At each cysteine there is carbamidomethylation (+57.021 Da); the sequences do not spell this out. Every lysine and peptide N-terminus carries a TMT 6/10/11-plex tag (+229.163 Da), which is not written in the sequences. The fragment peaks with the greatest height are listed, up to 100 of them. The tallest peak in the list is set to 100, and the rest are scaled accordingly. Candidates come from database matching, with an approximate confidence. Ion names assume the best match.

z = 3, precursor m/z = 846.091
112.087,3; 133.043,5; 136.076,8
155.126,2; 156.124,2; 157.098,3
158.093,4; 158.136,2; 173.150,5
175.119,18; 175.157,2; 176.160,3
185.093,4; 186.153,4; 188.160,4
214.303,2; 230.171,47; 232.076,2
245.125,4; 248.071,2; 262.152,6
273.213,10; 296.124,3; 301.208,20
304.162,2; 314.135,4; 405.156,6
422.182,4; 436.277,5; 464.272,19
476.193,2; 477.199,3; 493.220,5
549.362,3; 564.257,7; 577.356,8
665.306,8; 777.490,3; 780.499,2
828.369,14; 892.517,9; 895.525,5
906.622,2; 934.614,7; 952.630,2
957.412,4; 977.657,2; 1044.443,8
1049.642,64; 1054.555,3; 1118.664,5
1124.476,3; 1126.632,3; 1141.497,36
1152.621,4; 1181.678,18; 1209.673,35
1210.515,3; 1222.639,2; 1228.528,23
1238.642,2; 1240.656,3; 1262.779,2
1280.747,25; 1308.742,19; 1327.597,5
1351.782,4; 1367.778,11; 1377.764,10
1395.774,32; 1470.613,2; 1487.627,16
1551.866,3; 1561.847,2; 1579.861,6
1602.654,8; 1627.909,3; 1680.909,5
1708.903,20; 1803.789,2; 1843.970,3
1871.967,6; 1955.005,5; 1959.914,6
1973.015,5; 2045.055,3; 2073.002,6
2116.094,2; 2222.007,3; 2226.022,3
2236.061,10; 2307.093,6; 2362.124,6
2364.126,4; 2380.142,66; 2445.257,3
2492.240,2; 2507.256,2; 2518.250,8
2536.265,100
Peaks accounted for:
175.119: y1 +R
262.152: y2 +S
422.182: y3 +C
493.220: y4 +A
564.257: y5 +A
665.306: y6 +T
828.369: y7 +Y
957.412: y8 +E
1044.443: y9 +S
1141.497: y10 +P
1228.528: y11 +S
1327.597: y12 +V
1487.627: y13 +C
1602.654: y14 +D
1959.914: y15 +K
2073.002: y16 +I
2236.061: y17 +Y
301.208: b1 +A
464.272: b2 +Y
577.356: b3 +I
934.614: b4 +K
1049.642: b5 +D
1209.673: b6 +C
1308.742: b7 +V
1395.774: b8 +S
1579.861: b10 +PS
1708.903: b11 +E
1871.967: b12 +Y
1973.015: b13 +T
158.093: y1-NH3
245.125: y2-NH3
405.156: y3-NH3
476.193: y4-NH3
1124.476: y10-NH3
1210.515: y11-H2O
1470.613: y13-NH3
1377.764: b8-H2O
1561.847: b10-H2O
1955.005: b13-H2O
273.213: a1
436.277: a2
549.362: a3
906.622: a4
1181.678: a6
1280.747: a7
1367.778: a8
1551.866: a10
1680.909: a11
1843.970: a12
2536.265: precursor
157.098: SP-CO internal
185.093: SP internal
232.076: AC internal
248.071: CS internal
296.124: PSE-H2O internal
314.135: PSE internal
477.199: PSEY internal
112.087: Imm-R-NH3
133.043: Imm-C(cam)
136.076: Imm-Y
230.171: cleaved tag
Candidate: AYIKDCVSPSEYTAACSR
Probability: 0.99
Formula: C103[13C]8H176N26[15N]2O35S2; Calculated monoisotopic mass: 2535.2503 Da; Share of listed intensity explained: 80%; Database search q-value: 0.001; Protein's organism: Homo sapiens; Precursor neutral mass: 2535.251 Da

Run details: The origin of the sample is Homo sapiens. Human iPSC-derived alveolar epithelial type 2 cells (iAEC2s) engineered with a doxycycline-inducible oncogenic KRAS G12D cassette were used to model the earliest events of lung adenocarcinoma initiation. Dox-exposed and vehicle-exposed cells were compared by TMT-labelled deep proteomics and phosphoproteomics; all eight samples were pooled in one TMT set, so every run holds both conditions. The sample: strain: iPSC line with NKX2-1 GFP and SFTPC tdTomato reporters; material: iPSC-derived alveolar epithelial type 2 cells; genotype: doxycycline-inducible KRAS G12D in AAVS1; extract: whole proteome; tmt mix: doxycycline vs vehicle. For digestion, trypsin was used. Data acquired on Q Exactive HF-X. Charge deconvolution was applied to those fragments whose charge was readable.